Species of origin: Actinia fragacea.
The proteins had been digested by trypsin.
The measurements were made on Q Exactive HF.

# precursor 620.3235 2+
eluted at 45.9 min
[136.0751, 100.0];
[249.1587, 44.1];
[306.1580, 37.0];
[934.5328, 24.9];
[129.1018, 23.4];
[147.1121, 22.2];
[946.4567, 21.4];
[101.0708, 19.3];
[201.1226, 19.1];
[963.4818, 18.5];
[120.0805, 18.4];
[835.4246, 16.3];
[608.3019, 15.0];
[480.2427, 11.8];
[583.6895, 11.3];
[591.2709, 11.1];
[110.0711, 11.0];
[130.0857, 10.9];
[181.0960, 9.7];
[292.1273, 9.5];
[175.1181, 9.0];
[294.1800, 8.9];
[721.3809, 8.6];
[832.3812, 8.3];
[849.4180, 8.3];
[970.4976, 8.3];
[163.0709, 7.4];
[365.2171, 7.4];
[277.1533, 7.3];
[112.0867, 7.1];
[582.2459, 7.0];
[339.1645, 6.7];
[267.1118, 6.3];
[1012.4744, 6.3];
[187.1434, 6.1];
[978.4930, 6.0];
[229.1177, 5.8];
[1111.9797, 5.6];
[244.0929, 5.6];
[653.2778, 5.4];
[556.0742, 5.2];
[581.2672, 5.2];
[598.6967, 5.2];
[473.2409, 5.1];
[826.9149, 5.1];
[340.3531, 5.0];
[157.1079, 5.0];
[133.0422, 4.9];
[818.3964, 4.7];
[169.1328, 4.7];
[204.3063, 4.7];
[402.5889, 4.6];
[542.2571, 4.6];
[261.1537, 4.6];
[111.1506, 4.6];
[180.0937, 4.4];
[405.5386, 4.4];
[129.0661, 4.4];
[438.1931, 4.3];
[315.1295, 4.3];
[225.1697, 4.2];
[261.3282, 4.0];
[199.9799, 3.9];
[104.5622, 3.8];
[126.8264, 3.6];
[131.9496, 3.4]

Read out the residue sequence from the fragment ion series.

The precursor appears at m/z 620.3235 with charge 2+; its neutral mass is 1238.632 Da.

y series, C-terminal end first, starting from the mass of water plus a proton (19.018):
y1 147.1121: +128.0943 = K
y2 294.1800: +147.0679 = F
y3 365.2171: +71.0371 = A
y4 480.2427: +115.0256 = D
y5 608.3019: +128.0592 = Q
y6 721.3809: +113.0790 = L/I
y7 835.4246: +114.0437 = N
y8 963.4818: +128.0572 = Q
From the final y ion to the whole peptide (MH+): 276.16 = possibly L/I + Y (order not shown)

b series, N-terminal end first, starting from the mass of a proton (1.007):
b2 277.1533: +276.1460 = possibly L/I + Y (order not shown)
b? 946.4567: +669.3034 = residues left unassigned
(MH+ - H2O) less the final b ion: 275.17 = possibly F + K (order not shown)

Sequence with mass gaps: <276.1460>QNLQDAFK. Read L as L or I.

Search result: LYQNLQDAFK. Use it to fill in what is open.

The gap of 276.1460 is LY, calculated 276.147.
The peptide's calculated mass is 1238.630 Da.

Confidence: confident, 99%
Labelled peaks:
- y1 +K, 147.1121
- y2 +F, 294.1800
- y3 +A, 365.2171
- y4 +D, 480.2427
- y5 +Q, 608.3019
- y6 +L, 721.3809
- y7 +N, 835.4246
- y8 +Q, 963.4818
- b2 +LY, 277.1533
- b8, 946.4567
- y1-18, 129.1018
- y1-17, 130.0857
- y5-17, 591.2709
- y7-17, 818.3964
- y8-18^2, 473.2409
- a2, 249.1587
- internal QD, 244.0929
- internal YQ, 292.1273
- internal QDA, 315.1295
- Q immonium, 101.0708
- F immonium, 120.0805
- Y immonium, 136.0751